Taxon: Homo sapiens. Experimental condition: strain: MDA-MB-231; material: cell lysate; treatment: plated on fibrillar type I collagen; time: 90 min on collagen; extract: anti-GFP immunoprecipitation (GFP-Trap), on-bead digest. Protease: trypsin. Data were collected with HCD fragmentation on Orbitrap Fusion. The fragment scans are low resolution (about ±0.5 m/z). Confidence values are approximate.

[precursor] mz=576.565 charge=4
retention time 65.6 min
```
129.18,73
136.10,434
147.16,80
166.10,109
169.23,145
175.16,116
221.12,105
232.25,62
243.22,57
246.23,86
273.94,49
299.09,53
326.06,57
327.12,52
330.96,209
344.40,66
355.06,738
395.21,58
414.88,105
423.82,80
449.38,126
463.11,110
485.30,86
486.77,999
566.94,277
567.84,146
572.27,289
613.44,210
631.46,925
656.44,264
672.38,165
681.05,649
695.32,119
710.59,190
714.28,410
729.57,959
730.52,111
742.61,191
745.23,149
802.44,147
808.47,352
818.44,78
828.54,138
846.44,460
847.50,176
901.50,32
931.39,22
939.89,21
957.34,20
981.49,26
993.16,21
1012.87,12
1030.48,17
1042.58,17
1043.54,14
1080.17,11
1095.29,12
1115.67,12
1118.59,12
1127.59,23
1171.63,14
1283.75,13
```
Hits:
* YGVRVLGTPVETIELTEDRR | 99%
Mods: none
Chemical formula: C100H167N29O33
Monoisotopic mass: 2302.2281 Da
Backbone bonds with an ion: 11 of 19
Protein: Multifunctional protein CAD (CAD, P27708)
Protein positions: 497-516
Organism: Homo sapiens
Measured neutral mass: 2302.231 Da
Order taken from the database: V3-L6, T12-E14, L15-D18
Fragment ions:
```
129.18,73 (?)
136.10,434 (immonium Y)
147.16,80 (?)
166.10,109 (y_2²⁺)
169.23,145 (?)
175.16,116 (y_1)
221.12,105 (b_2)
232.25,62 (?)
243.22,57 (?)
246.23,86 (?)
273.94,49 (?)
299.09,53 (?)
326.06,57 (?)
327.12,52 (?)
330.96,209 (y_2)
344.40,66 (?)
355.06,738 (?)
395.21,58 (y_6²⁺)
414.88,105 (?)
423.82,80 (b_8²⁺)
449.38,126 (?)
463.11,110 (?)
485.30,86 (?)
486.77,999 (y_12³⁺)
566.94,277 (y_9²⁺)
567.84,146 (?)
572.27,289 (prec-H2O⁴⁺)
613.44,210 (?)
631.46,925 (y_10²⁺)
656.44,264 (?)
672.38,165 (?)
681.05,649 (y_11²⁺)
695.32,119 (y_18³⁺)
710.59,190 (b_19³⁺)
714.28,410 (y_19³⁺)
729.57,959 (y_12²⁺)
730.52,111 (?)
742.61,191 (?)
745.23,149 (b_7)
802.44,147 (?)
808.47,352 (y_14²⁺)
818.44,78 (a_8)
828.54,138 (?)
846.44,460 (b_8)
847.50,176 (b_8 isotope)
901.50,32 (?)
931.39,22 (?)
939.89,21 (?)
957.34,20 (?)
981.49,26 (?)
993.16,21 (?)
1012.87,12 (?)
1030.48,17 (?)
1042.58,17 (b_10)
1043.54,14 (?)
1080.17,11 (?)
1095.29,12 (?)
1115.67,12 (?)
1118.59,12 (?)
1127.59,23 (?)
1171.63,14 (b_11)
1283.75,13 (?)
```